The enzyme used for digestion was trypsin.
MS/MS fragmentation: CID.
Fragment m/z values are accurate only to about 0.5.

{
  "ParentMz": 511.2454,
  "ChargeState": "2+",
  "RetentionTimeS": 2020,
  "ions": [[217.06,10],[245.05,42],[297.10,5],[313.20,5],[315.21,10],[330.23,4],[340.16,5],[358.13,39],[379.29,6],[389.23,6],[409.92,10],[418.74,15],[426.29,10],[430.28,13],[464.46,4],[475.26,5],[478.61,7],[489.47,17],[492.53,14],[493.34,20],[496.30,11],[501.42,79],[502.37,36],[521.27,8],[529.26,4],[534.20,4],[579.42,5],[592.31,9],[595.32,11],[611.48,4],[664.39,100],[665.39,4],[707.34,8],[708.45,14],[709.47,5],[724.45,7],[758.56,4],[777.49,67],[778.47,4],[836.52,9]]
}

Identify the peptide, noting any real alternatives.
DELYADPAK 99%

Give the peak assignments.
y(3) +PAK	315.21
y(4) +D	430.28
y(5) +A	501.42
y(6) +Y	664.39
y(7) +L	777.49
y(7)++	389.23
b(2) +DE	245.05
b(3) +L	358.13
b(4) +Y	521.27
b(5) +A	592.31
b(6) +D	707.34
b(3)-H2O	340.16
a(2)	217.06
a(3)	330.23
y(6) M+1	665.39
y(7) M+1	778.47

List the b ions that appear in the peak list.
b2, b3, b4, b5 and b6.

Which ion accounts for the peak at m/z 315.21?
The annotation at m/z 315.21 is y(3), which stands for the last 3 residues (PAK), charge 1+.

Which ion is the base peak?
The signal at m/z 664.39 corresponds to y(6), namely the last 6 residues (YADPAK), charge 1+.